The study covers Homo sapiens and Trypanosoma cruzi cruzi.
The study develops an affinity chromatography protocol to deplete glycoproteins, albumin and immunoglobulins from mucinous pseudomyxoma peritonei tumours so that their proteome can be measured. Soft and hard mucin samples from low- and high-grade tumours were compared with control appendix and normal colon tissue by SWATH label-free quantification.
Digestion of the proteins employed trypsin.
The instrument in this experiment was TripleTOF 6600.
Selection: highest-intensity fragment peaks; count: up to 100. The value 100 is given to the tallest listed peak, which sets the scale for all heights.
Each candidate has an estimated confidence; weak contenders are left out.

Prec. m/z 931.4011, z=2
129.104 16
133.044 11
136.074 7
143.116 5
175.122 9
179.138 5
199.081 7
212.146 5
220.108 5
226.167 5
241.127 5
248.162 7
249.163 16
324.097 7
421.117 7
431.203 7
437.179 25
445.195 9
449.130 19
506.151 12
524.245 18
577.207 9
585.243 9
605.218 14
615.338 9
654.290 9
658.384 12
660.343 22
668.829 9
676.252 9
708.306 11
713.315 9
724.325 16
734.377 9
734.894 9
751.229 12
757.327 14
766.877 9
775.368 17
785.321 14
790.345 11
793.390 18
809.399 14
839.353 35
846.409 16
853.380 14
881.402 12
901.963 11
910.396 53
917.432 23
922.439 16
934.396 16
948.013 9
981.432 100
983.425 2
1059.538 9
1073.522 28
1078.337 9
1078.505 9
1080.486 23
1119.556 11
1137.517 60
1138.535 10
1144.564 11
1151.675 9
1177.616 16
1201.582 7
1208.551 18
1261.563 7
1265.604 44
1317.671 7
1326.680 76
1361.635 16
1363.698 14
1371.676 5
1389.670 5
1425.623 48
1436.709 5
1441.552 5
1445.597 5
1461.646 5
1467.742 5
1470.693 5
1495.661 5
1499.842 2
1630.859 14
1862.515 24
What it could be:
* IYC[+57.0215]C[+57.0215]GAGVAADAEM[+15.9949]TTR - very strong
Calculated mass: 1860.7805 Da; Mass error: +3.9 ppm; Intensity explained: 40%; Cleavages seen: 10 of 16; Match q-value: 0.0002; Protein match: Proteasome subunit beta type-10 (PSMB10, P40306); Residues: 80-96; Protein's organism: Homo sapiens; Neutral mass: 1860.788 Da
Identified fragments: y1 at 175.122, y4 at 524.245, y6 at 724.325, y7 at 839.353, y8 at 910.396, y9 at 981.432, y10 at 1080.486, y11 at 1137.517, y12 at 1208.551, y14 at 1425.623, y14^2+ at 713.315, b3 at 437.179, y9-64 at 917.432, y11-64 at 1073.522, y13-64 at 1201.582, b9-18 at 934.396, a2 at 249.163, C(cam) immonium at 133.044, Y immonium at 136.074